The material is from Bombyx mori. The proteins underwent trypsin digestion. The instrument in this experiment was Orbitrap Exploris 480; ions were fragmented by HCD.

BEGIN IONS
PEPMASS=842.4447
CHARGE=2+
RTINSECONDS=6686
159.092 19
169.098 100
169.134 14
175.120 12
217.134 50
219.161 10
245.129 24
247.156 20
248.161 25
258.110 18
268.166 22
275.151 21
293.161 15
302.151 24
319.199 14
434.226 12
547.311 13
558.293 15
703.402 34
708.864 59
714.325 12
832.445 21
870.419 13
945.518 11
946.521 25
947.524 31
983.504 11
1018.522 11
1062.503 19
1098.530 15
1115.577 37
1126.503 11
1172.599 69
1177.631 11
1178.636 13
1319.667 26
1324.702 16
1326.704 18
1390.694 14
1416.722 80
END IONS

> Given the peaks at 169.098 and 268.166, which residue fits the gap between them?
Here the gap is 99.068, a match for valine (V) with its residue mass of 99.068.

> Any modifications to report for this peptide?
No.

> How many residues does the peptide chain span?
It contains 16 residues.

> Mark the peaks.
* 248.161 = y2 +TK
* 319.199 = y3 +A
* 434.226 = y4 +D
* 547.311 = y5 +L
* 703.402 = y7 +GV
* 832.445 = y8 +E
* 1018.522 = y9 +W
* 1115.577 = y10 +P
* 558.293 = y10(2+)
* 1172.599 = y11 +G
* 1319.667 = y12 +F
* 1416.722 = y13 +P
* 708.864 = y13(2+)
* 169.098 = b2 +AP
* 268.166 = b3 +V
* 217.134 = int PF-CO
* 245.129 = int PF
* 302.151 = int PFG
* 714.325 = int PFGPWE
* 159.092 = imm W

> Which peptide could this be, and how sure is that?
1. APVPFGPWEGVLDATK (high, 99%)

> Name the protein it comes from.
Carboxylic ester hydrolase (100174825, B3GS55), residues 78 to 93.

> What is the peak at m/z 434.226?
The m/z 434.226 peak is y4, meaning the last 4 residues (DATK), charge 1+.